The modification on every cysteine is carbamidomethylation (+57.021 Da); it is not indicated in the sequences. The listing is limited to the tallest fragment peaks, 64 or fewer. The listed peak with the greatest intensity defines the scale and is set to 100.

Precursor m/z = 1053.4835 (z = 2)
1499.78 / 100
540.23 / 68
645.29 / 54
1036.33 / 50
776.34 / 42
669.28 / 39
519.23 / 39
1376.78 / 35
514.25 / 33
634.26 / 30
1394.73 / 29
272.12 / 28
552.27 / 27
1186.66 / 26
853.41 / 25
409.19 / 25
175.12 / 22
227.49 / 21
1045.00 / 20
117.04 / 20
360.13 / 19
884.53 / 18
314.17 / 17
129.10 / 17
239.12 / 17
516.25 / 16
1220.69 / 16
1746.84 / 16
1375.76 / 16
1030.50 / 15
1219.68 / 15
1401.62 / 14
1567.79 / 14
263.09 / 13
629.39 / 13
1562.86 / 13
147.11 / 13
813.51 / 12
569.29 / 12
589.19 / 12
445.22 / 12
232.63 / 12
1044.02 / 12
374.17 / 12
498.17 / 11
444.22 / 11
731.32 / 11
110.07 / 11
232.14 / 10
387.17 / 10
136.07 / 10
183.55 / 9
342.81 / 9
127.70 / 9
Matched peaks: 175.12 [y1+]; 813.51 [y8+]; 884.53 [y9+]; 1186.66 [y12+]; 1499.78 [y15+]; 1746.84 [y17+]; 360.13 [b3+]; 589.19 [b5-H2O+]
What it could be:
1. ACQSCPSESNTAALQAALAR (confidence 80%)
Measured neutral mass: 2104.952 Da

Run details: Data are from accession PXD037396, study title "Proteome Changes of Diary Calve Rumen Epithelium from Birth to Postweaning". The origin of the sample is Bos taurus. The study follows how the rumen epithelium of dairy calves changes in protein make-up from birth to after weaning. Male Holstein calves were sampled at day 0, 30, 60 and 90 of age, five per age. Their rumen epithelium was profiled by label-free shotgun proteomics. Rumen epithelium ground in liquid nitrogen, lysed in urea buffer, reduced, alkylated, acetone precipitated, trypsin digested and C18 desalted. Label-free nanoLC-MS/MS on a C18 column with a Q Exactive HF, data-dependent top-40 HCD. The sample: strain: Holstein; material: rumen epithelium. The peptides come from proteins digested with trypsin. How were the spectra acquired? On Q Exactive HF, using HCD.